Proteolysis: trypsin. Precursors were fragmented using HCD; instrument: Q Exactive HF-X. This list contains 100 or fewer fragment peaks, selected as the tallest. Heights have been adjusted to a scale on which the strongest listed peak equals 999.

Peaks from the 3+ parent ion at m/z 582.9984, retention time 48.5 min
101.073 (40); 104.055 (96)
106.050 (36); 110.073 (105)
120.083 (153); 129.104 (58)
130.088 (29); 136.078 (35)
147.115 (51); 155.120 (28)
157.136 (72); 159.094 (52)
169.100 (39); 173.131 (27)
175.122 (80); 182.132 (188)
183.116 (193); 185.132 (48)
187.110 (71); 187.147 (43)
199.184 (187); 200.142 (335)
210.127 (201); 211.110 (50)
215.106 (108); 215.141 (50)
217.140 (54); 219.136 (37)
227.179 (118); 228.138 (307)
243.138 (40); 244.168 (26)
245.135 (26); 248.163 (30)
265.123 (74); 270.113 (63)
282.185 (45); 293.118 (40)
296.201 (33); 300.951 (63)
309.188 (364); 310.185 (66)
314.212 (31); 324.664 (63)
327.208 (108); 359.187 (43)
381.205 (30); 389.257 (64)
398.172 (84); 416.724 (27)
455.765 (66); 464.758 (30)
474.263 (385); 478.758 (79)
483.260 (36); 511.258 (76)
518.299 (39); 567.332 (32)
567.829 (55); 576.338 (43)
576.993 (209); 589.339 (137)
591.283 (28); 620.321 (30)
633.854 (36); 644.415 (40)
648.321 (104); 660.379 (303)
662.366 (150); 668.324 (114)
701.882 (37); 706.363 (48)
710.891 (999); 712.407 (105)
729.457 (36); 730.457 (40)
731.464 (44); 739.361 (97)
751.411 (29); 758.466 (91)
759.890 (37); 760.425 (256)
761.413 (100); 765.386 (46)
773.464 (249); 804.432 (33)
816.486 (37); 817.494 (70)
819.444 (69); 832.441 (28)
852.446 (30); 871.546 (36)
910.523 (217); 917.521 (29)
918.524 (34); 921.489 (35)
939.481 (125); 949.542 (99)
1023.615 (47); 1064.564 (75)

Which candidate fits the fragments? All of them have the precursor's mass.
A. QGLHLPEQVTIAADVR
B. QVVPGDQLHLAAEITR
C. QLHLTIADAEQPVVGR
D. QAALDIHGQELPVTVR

B

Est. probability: 99%
Peak annotations: 710.891: y13²⁺, 474.263: y13³⁺, 200.142: a2, 228.138: b2, 660.379: y6, 760.425: y14²⁺, 773.464: y7, 910.523: y8, 576.993: parent-H2O³⁺, 210.127: b2-H2O, 662.366: y12²⁺, 589.339: y5, 327.208: b3, 110.073: immonium H, 648.321: internal PGDQLH, 398.172: internal PGDQ, 175.122: y1, 478.758: b9-H2O²⁺, 511.258: internal PGDQL, 157.136: internal LA-CO, 819.444: b8-H2O, 455.765: y8²⁺, 389.257: y3, 270.113: internal PGD, 567.829: y10-NH3²⁺, 215.141: internal IT, 211.110: b2-NH3, 185.132: internal LA, 706.363: b7-H2O, 1023.615: y9, 187.147: internal IT-CO, 576.338: y10²⁺, 101.073: a1, 243.138: internal EI, 518.299: y4, 701.882: y13-H2O²⁺, 633.854: y11²⁺, 296.201: internal VVP, 567.332: y10-H2O²⁺